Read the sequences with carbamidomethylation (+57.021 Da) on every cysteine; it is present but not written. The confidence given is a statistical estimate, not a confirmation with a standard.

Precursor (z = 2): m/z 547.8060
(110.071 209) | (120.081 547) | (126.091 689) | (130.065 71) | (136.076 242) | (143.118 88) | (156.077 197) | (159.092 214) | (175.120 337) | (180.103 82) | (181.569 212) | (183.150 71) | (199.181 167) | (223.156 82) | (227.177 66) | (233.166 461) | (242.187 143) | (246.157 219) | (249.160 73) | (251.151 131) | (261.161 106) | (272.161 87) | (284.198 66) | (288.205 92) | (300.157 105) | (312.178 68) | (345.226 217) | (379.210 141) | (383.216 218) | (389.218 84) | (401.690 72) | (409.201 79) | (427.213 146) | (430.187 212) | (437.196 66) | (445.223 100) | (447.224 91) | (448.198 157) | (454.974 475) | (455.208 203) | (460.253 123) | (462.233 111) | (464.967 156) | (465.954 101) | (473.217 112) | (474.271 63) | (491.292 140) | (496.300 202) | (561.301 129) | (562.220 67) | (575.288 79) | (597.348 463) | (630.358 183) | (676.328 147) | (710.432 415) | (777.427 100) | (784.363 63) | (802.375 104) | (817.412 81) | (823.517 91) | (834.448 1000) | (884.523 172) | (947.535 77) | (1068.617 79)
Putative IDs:
1) FLGFK[Acetyl]DK[Acetyl]R | probable, 90%
Theoretical neutral mass: 1093.5920 Da | Error: +4.9 ppm | Species: Saccharomyces cerevisiae | Observed mass: 1093.597 Da | Order not shown by the fragments: none
Assignments:
- y1 +R, 175.120
- y2 +K[Acetyl], 345.226
- y3 +D, 460.253
- y4 +K[Acetyl], 630.358
- y5 +F, 777.427
- y5^2, 389.218
- y6 +G, 834.448
- y7 +L, 947.535
- y7^2, 474.271
- b2 +FL, 261.161
- a2, 233.166
- imm. F, 120.081
- imm. K(ac)-NH3, 126.091
- imm. K(ac), 143.118

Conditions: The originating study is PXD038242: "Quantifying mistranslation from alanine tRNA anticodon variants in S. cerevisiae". Derived from Saccharomyces cerevisiae. Sample conditions: material: cells; medium: medium lacking leucine and uracil. The protease here was trypsin. The measurements used Orbitrap Eclipse as the mass spectrometer and HCD for fragmentation.